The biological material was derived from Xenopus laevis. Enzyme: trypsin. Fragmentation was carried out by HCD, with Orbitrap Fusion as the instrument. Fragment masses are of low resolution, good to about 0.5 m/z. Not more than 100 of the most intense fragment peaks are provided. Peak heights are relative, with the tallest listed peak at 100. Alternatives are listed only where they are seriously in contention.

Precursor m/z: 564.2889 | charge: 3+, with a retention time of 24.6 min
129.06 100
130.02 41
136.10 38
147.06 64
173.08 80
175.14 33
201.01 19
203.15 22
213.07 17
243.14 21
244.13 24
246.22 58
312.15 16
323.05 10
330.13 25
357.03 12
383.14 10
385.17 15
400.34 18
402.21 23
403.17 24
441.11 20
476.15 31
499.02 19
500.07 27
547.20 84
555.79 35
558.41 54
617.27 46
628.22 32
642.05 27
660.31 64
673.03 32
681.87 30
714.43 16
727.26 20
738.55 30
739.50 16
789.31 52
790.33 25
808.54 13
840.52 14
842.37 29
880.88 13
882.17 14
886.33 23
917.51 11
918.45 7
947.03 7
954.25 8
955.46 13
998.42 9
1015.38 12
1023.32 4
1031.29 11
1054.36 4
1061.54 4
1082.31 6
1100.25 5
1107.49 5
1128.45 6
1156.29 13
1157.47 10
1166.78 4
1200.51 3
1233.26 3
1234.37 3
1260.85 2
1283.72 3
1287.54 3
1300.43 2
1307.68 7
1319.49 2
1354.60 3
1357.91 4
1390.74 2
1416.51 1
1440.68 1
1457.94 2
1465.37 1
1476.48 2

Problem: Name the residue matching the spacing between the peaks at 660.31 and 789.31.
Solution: The interval measures 129.00 and matches glutamate (E), residue mass 129.04.

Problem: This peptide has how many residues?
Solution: Its length is 15 residues.

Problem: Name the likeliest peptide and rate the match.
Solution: QSLESDNKELATEVK
Estimated probability: 99%

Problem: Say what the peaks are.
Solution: 147.06 = y1; 246.22 = y2; 476.15 = y4; 547.20 = y5; 660.31 = y6; 789.31 = y7; 917.51 = y8; 383.14 = y10+++; 617.27 = y11++; 681.87 = y12++; 738.55 = y13++; 1031.29 = b9; 129.06 = y1-H2O; 1128.45 = y10-H2O; 312.15 = b3-NH3; 441.11 = b4-NH3; 714.43 = b13-H2O++; 558.41 = prec-H2O+++; 790.33 = y7 isotope; 918.45 = y8 isotope